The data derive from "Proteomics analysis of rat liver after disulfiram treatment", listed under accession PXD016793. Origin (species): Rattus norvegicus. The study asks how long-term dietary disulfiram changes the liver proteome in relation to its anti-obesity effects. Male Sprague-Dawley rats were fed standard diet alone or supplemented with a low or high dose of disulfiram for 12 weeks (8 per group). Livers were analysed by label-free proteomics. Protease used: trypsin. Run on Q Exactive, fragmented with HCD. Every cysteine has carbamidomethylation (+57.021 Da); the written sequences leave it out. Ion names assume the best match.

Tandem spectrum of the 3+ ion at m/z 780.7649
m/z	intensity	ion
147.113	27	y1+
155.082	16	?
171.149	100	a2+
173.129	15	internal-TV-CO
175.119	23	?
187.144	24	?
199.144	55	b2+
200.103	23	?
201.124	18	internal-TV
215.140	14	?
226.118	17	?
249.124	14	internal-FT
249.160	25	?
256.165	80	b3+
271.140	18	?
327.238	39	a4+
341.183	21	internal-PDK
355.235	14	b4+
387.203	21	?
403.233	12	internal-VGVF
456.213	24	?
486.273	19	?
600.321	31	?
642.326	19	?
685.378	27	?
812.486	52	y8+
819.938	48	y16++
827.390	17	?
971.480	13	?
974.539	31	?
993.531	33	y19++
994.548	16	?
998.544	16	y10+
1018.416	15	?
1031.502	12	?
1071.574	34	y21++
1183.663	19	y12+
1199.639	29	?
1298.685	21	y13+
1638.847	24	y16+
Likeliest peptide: VVGVFTVPDKDGKADPLALAAEK
Chance of being right: 0.90
PTMs: none
Order not shown by the fragments: F5-V7, P8-K10, G12-K13, A14-D15, P16-E22